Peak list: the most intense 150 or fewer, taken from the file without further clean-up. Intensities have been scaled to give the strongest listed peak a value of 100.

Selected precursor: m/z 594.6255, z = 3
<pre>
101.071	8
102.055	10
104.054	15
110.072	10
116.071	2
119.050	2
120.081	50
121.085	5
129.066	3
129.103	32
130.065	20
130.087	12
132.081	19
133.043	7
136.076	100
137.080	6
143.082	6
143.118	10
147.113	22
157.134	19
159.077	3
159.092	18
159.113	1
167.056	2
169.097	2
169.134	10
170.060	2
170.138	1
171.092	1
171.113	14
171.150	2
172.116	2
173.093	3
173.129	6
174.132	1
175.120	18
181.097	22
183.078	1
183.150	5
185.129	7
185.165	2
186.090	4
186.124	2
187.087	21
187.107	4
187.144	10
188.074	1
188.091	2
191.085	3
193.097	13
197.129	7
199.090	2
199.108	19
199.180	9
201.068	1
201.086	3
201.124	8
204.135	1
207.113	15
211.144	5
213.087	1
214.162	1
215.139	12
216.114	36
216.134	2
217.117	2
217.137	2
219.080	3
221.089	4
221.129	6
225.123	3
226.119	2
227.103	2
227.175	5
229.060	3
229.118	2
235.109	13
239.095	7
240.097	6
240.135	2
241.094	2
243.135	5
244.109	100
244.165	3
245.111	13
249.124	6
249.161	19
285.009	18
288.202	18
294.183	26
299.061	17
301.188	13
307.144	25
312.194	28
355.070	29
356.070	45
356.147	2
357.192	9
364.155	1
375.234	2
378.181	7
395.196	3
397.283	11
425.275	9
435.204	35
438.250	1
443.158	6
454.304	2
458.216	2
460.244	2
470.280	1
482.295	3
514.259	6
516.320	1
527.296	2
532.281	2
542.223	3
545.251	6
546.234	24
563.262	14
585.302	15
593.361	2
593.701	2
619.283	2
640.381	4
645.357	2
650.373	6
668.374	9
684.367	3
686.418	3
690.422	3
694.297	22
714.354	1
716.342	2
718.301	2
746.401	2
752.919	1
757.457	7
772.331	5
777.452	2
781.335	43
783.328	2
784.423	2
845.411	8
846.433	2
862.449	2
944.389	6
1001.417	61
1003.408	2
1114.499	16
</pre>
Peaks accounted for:
147.113	y1 +K
307.144	y2 +C(cam)
378.181	y3 +A
435.204	y4 +G
563.262	y5 +Q
694.297	y6 +M
781.335	y7 +S
944.389	y8 +Y
1001.417	y9 +G
1114.499	y10 +I
244.109	b2 +GW
357.192	b3 +L
668.374	b6 +PTL
129.103	y1-H2O
130.087	y1-NH3
546.234	y5-NH3
650.373	b6-H2O
216.114	a2
640.381	a6
129.066	internal-GA
143.118	internal-IG-CO
171.113	internal-IG
181.097	internal-PT-H2O
183.150	internal-LP-CO
187.144	internal-TL-CO
191.085	internal-SM-CO
197.129	internal-TL-H2O
199.108	internal-PT
199.180	internal-LI-CO
201.068	internal-SM-H2O
211.144	internal-LP
215.139	internal-TL
219.080	internal-SM
227.175	internal-LI
294.183	internal-LPT-H2O
312.194	internal-LPT
425.275	internal-LPTL
482.295	internal-PTLIG
645.357	internal-PTLIGY
101.071	immonium Q
104.054	immonium M
133.043	immonium C(cam)
136.076	immonium Y
159.092	immonium W
137.080	immonium Y isotope
172.116	internal-IG isotope
217.117	a2 isotope
245.111	b2 isotope
Possible identities: {"GWLPTLIGYSMQGAC(cam)K": "fairly confident"}
Modified residues: carbamidomethylation on C15
Cleavages seen: 12 of 15
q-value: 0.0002
Protein match: Mitochondrial carrier protein, putative (Tb09.211.1750, Q38DX9)
Protein positions: 83-98
Residues the ladder does not order: G1-W2, P4-L6

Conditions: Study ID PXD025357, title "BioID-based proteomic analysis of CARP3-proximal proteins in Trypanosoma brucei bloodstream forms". The sample was sourced from Trypanosoma brucei. Experimental condition: material: cells; time: bloodstream form. The digest was prepared with trypsin. Tandem mass spectra were obtained on Q Exactive. Note that fragments of known charge are reported as if singly charged.